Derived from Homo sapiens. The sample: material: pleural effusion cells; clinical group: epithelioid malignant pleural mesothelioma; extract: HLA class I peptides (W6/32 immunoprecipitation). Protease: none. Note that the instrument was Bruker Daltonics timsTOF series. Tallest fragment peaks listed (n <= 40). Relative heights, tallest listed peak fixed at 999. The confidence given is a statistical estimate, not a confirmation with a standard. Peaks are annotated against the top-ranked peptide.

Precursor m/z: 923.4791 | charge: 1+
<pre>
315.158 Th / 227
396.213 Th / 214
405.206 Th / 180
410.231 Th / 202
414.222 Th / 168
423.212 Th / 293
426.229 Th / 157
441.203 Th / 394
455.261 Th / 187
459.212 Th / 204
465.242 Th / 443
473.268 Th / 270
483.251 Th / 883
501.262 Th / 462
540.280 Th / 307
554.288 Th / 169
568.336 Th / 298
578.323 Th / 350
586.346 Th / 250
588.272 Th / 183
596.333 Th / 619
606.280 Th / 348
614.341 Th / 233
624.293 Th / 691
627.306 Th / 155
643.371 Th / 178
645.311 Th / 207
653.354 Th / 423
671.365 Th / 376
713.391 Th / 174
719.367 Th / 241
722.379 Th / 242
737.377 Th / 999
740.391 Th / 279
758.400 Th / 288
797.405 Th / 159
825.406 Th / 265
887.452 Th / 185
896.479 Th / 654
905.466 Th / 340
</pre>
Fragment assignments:
| m/z | ion |
|---|---|
| 423.212 | y4 |
| 624.293 | y7 |
| 737.377 | y8 |
| 414.222 | b5 |
| 501.262 | b6 |
| 614.341 | b7 |
| 671.365 | b8 |
| 758.400 | b9 |
| 405.206 | y4-H2O |
| 606.280 | y7-H2O |
| 719.367 | y8-H2O |
| 396.213 | b5-H2O |
| 483.251 | b6-H2O |
| 596.333 | b7-H2O |
| 653.354 | b8-H2O |
| 740.391 | b9-H2O |
| 473.268 | a6 |
| 586.346 | a7 |
| 643.371 | a8 |
| 905.466 | p-H2O |
| 315.158 | internal IGGS |
Peptide candidates:
1. SVIGGSLGSF [near certain, 99%]
Mods: none
Chemical formula: C41H66N10O14
Theoretical neutral mass: 922.4760 Da
Bond coverage: 7 of 9
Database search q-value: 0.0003
Taxon: Homo sapiens
Measured neutral mass: 922.472 Da
Order not shown by the fragments: S1-V2